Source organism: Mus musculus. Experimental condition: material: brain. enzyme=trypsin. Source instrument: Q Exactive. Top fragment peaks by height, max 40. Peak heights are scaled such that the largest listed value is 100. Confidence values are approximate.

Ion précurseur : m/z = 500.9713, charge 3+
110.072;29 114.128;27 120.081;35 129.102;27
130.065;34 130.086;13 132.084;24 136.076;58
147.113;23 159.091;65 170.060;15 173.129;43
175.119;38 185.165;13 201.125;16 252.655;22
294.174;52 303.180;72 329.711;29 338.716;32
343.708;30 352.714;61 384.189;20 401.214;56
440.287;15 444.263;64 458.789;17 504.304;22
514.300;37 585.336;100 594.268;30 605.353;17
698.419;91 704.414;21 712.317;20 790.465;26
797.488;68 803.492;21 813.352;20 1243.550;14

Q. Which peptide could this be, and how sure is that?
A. RPLHTVVLALPER
Probability: 0.99

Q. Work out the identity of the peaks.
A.
- y5, 585.34
- y6, 698.42
- b5(2+), 303.18
- y7, 797.49
- b6(2+), 352.71
- y3, 401.21
- b5-H2O(2+), 294.17
- int TV-CO, 173.13
- y1, 175.12
- y4, 514.30
- b6-H2O(2+), 343.71
- H immonium, 110.07
- b4(2+), 252.66
- b4, 504.30
- b6, 704.41
- b7, 803.49
- y3-NH3, 384.19
- b8(2+), 458.79
- b5, 605.35
- int TV, 201.13